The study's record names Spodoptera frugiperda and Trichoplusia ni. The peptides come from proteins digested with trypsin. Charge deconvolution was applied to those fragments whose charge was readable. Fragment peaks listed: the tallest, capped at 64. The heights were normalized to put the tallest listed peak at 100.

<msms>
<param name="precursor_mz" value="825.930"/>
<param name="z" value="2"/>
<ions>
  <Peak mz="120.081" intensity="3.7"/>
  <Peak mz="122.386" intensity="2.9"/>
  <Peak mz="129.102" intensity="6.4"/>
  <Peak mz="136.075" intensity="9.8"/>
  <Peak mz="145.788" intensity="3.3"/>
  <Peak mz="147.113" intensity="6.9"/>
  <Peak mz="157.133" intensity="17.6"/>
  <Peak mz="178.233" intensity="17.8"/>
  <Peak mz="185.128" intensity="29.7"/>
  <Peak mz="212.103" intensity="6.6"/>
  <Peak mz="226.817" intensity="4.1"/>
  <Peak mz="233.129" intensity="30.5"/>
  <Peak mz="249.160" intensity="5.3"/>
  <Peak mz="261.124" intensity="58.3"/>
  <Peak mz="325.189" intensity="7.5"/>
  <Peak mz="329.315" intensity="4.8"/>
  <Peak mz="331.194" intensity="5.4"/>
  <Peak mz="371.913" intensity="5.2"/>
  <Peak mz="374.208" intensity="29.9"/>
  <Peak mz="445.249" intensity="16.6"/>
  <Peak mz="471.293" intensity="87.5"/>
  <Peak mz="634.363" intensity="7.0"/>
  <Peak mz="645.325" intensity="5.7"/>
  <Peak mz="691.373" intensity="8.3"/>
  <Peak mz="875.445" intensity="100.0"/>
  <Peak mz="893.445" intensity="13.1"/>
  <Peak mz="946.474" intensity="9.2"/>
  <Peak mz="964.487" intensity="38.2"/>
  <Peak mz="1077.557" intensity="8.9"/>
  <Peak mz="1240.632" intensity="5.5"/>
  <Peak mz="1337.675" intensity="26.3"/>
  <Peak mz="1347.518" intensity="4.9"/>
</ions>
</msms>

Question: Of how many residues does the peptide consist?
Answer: Length: 14 residues.

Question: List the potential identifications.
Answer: IAEPYIAW[+15.9949]GYPNLK
How sure: fairly high, 90%
Next best: none found

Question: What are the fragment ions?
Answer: 147.113: y1, 471.293: y4, 634.363: y5, 691.373: y6, 893.445: y7, 964.487: y8, 1077.557: y9, 1240.632: y10, 1337.675: y11, 185.128: b2, 129.102: y1-H2O, 157.133: a2, 212.103: int(PN), 233.129: int(PY-CO), 261.124: int(PY), 374.208: int(PYI), 136.075: imm(Y)